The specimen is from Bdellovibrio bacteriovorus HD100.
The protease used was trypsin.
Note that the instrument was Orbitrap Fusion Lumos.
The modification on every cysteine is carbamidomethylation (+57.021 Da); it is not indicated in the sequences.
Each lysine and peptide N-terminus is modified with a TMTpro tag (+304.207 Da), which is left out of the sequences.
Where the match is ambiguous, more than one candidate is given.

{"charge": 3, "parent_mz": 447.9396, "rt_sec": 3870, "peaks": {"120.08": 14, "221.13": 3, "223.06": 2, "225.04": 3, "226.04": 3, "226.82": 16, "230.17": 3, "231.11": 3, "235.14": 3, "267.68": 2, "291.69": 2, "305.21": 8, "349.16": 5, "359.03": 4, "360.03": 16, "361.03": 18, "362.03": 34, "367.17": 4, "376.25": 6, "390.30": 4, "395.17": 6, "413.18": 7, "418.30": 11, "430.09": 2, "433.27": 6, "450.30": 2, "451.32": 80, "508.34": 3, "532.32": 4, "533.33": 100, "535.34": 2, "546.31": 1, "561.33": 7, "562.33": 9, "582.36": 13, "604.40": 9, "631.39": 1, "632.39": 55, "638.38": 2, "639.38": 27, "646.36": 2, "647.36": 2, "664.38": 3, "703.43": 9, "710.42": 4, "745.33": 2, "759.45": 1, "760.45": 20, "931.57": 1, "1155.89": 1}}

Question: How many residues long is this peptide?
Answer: Number of residues: 7.

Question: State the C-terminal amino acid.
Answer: Residue: lysine (K).

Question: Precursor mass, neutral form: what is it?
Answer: The calculation (m/z − 1.00728) × 3 returns 1340.797 Da.

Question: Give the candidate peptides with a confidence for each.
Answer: {"LDVAGMK": 0.99}

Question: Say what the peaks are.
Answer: 291.69 -> y2^2+; 305.21 -> cleaved tag; 390.30 -> a1; 418.30 -> b1; 451.32 -> y1; 533.33 -> b2; 582.36 -> y2; 604.40 -> a3; 632.39 -> b3; 639.38 -> y3; 703.43 -> b4; 710.42 -> y4; 760.45 -> b5

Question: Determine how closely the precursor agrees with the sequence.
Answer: Taking 447.9400 as the calculated m/z, the error equals -1.0 ppm.

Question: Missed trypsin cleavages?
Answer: Missed cleavages: none.